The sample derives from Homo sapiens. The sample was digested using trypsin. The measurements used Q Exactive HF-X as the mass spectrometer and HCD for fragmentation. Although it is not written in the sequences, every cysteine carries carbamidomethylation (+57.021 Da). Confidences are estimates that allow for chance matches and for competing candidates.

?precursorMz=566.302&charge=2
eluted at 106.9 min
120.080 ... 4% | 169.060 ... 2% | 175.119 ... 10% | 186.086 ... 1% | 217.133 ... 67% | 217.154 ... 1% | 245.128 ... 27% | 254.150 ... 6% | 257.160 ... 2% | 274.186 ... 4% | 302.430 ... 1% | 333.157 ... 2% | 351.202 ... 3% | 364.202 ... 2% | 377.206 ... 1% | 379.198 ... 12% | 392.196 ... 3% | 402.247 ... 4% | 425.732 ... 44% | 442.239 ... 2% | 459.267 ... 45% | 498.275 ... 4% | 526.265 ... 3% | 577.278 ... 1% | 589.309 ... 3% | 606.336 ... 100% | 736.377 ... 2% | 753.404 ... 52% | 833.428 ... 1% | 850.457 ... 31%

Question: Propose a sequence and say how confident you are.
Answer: {"(pyro)-QGIPFFGQVR": "99%"}

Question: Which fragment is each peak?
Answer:
175.119,y1
274.186,y2
402.247,y3
459.267,y4
606.336,y5
753.404,y6
377.206,y6^2+
850.457,y7
425.732,y7^2+
169.060,b2
379.198,b4
526.265,b5
257.160,y2-NH3
442.239,y4-NH3
589.309,y5-NH3
736.377,y6-NH3
833.428,y7-NH3
254.150,a3
351.202,a4
498.275,a5
186.086,int(GQ)
217.133,int(PF-CO)
245.128,int(PF)
333.157,int(FGQ)
392.196,int(PFF)
577.278,int(PFFGQ)
120.080,immonium F

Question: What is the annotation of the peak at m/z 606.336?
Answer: The peak at m/z 606.336 belongs to y5, i.e. the last 5 residues (FGQVR), charge 1+.